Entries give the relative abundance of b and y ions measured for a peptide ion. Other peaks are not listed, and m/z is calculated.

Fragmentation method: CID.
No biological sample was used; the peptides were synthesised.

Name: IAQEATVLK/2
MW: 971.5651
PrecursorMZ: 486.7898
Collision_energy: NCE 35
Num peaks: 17
147.113 5 y1
185.128 25 b2
260.197 20 y2
313.187 15 b3
359.265 11 y3
394.729 100 y7 2+
430.248 14 y8 2+
442.230 12 b4
460.313 20 y4
513.267 8 b5
531.350 24 y5
614.314 3 b6
660.393 59 y6
713.383 5 b7
788.451 98 y7
826.467 11 b8
859.488 26 y8

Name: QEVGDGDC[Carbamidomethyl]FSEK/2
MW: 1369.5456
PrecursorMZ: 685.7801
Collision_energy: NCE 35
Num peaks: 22
258.108 12 b2
276.155 4 y2
357.177 9 b3
363.187 18 y3
414.198 3 b4
479.185 3 y8 2+
507.695 16 y9 2+
510.256 12 y4
529.225 6 b5
557.229 100 y10 2+
586.247 3 b6
621.751 4 y11 2+
670.286 24 y5
701.274 5 b7
785.313 14 y6
842.335 81 y7
957.362 22 y8
1008.373 2 b9
1014.383 83 y9
1095.405 2 b10
1113.452 34 y10
1224.447 2 b11

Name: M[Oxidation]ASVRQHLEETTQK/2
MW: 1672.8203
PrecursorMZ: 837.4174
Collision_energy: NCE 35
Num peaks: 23
376.219 12 y3
470.245 19 b8 2+
477.267 31 y4
534.766 19 b9 2+
599.288 25 b10 2+
606.309 44 y5
635.331 12 y10 2+
649.812 38 b11 2+
684.865 12 y11 2+
689.340 12 b6
700.335 25 b12 2+
728.381 19 y12 2+
735.352 31 y6
764.365 100 b13 2+
826.399 19 b7
848.436 6 y7
939.483 50 b8
985.495 12 y8
1068.526 25 b9
1113.553 12 y9
1197.568 50 b10
1298.616 19 b11
1399.663 12 b12

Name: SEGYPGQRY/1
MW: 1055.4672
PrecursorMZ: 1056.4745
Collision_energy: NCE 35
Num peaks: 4
620.315 8 y5
783.378 3 y6
840.400 100 y7
875.401 13 b8

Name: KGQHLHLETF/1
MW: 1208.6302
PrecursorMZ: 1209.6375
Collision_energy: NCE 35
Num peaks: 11
451.241 6 b4
564.325 31 b5
646.320 16 y5
701.384 40 b6
759.404 8 y6
814.468 82 b7
896.462 22 y7
943.511 100 b8
1024.521 3 y8
1044.558 64 b9
1081.542 45 y9

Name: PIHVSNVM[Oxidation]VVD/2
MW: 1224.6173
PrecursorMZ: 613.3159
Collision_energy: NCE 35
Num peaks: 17
233.113 5 y2
332.182 1 y3
348.203 1 b3
447.271 18 b4
479.217 5 y4
497.263 100 b9 2+
508.247 3 y9 2+
534.303 3 b5
546.797 93 b10 2+
564.790 3 y10 2+
578.285 3 y5
648.346 2 b6
747.415 8 b7
779.360 2 y7
878.429 2 y8
894.450 11 b8
993.519 24 b9

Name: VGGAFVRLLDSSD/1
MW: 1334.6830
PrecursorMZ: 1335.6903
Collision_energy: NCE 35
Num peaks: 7
687.394 4 b7
800.478 2 b8
913.562 3 b9
1028.589 100 b10
1115.621 2 b11
1179.600 4 y11
1202.653 6 b12

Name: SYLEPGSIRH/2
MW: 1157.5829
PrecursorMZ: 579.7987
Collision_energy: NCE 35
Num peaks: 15
251.103 14 b2
312.178 3 y2
333.688 12 y6 2+
364.187 19 b3
398.209 2 y7 2+
425.262 2 y3
454.751 10 y8 2+
493.229 23 b4
512.294 2 y4
536.283 2 y9 2+
569.315 3 y5
666.368 100 y6
795.411 15 y7
908.495 7 y8
1003.521 5 b9

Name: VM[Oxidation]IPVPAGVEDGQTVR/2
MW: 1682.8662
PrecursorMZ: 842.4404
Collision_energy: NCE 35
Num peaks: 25
247.111 5 b2
360.195 18 b3
375.235 1 y3
457.248 2 b4
556.316 30 b5
560.315 5 y5
564.786 11 y11 2+
662.846 20 y13 2+
675.342 3 y6
719.388 29 y14 2+
724.406 9 b7
781.428 1 b8
804.385 9 y7
880.496 6 b9
903.453 2 y8
960.474 14 y9
1009.539 2 b10
1031.512 2 y10
1124.566 3 b11
1128.564 100 y11
1227.633 3 y12
1309.646 2 b13
1324.686 91 y13
1437.770 8 y14
1509.762 3 b15

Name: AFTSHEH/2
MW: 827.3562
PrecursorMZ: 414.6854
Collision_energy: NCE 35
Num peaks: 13
156.077 7 y1
219.113 31 b2
285.119 4 y2
305.633 28 y5 2+
320.160 14 b3
337.151 19 b6 2+
379.167 35 y6 2+
407.193 3 b4
422.178 5 y3
509.210 23 y4
544.251 4 b5
610.258 100 y5
673.294 8 b6

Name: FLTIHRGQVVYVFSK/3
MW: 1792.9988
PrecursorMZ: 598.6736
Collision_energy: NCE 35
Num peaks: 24
234.145 3 y2
261.160 5 b2
362.207 3 b3
381.213 2 y3
384.729 2 b6 2+
477.269 4 b8 2+
480.282 1 y4
513.785 3 y9 2+
526.804 5 b9 2+
576.338 5 b10 2+
591.835 3 y10 2+
612.350 1 b5
643.345 4 y5
657.870 4 b11 2+
660.365 33 y11 2+
707.404 5 b12 2+
716.907 20 y12 2+
742.413 4 y6
767.430 100 y13 2+
768.452 27 b6
780.938 3 b13 2+
823.972 6 y14 2+
825.473 4 b7
841.482 2 y7